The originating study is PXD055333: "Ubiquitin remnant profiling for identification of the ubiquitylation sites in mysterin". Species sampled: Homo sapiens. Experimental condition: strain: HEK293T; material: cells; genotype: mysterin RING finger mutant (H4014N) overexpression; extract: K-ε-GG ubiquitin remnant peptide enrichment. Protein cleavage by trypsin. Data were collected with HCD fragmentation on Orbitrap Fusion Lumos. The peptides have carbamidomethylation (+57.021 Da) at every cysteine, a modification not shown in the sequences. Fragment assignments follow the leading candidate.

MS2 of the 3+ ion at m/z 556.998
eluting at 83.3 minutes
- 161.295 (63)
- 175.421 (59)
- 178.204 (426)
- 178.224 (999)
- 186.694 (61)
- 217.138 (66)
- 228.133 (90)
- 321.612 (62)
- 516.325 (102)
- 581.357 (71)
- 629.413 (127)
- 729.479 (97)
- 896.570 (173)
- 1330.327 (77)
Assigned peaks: 228.13 b3; 516.33 y3; 629.41 y4; 896.57 y7
Peptide: GAVLFGLDPAVIK(+114.04)VR (90%)
Mods: a diglycine remnant of ubiquitin on K13
Chemical formula: C77H129N21O20
Calculated mass: 1667.9723 Da
Explained intensity: 20%
Cleavages seen: 4 of 14
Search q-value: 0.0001
Neutral mass: 1667.972 Da